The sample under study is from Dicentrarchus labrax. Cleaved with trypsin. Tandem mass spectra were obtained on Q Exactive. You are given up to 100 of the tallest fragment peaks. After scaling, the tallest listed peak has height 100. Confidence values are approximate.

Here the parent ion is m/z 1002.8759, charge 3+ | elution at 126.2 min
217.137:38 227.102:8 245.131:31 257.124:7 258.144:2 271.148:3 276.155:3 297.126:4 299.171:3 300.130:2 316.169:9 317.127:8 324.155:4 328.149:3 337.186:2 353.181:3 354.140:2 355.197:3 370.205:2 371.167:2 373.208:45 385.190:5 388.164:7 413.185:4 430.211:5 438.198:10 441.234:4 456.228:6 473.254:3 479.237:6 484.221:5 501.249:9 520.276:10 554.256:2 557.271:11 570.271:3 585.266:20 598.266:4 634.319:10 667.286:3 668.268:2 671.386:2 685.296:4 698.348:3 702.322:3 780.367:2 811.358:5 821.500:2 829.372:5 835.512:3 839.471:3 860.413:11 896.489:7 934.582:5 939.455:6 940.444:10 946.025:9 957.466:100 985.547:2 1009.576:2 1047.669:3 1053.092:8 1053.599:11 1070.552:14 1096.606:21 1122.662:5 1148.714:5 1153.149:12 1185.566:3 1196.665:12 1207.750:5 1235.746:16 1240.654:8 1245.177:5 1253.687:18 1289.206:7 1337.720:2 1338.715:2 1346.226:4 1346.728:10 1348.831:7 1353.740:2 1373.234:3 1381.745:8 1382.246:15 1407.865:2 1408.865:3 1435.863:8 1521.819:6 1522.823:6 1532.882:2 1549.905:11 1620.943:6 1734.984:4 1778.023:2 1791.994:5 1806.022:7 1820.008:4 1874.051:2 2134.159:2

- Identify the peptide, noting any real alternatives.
  LMANANSLSTLVNRPALGILPPENFPEK
ID confidence: almost certain

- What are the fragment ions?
  217.137: a2
227.102: int PE
245.131: b2
257.124: int ANA
258.144: y2-H2O
276.155: y2
300.130: int NAN
316.169: b3
317.127: int MAN
324.155: int PPE
355.197: y3-H2O
371.167: int ANAN
373.208: y3
388.164: int MANA
413.185: b4-NH3
430.211: b4
438.198: int PPEN
473.254: a5
479.237: y8²⁺
484.221: b5-NH3
501.249: b5
520.276: y4
585.266: int PPENF
598.266: b6-NH3
634.319: y5
685.296: b7-NH3
702.322: b7
839.471: y15²⁺
860.413: y7
896.489: y16²⁺
939.455: y8-H2O
940.444: y8-NH3
946.025: y17²⁺
957.466: y8
1053.092: y19²⁺
1053.599: y19²⁺ 13C
1070.552: y9
1096.606: y20²⁺
1153.149: y21²⁺
1196.665: y22²⁺
1240.654: y11
1245.177: y23-NH3²⁺
1253.687: y23²⁺
1289.206: y24²⁺
1337.720: y25-NH3²⁺
1346.226: y25²⁺
1346.728: y25²⁺ 13C
1353.740: y12
1373.234: y26-NH3²⁺
1381.745: y26²⁺
1382.246: y26²⁺ 13C
1521.819: y14
1522.823: y14 13C

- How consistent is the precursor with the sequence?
  The computed m/z is 1002.8742; the error is therefore +1.7 ppm.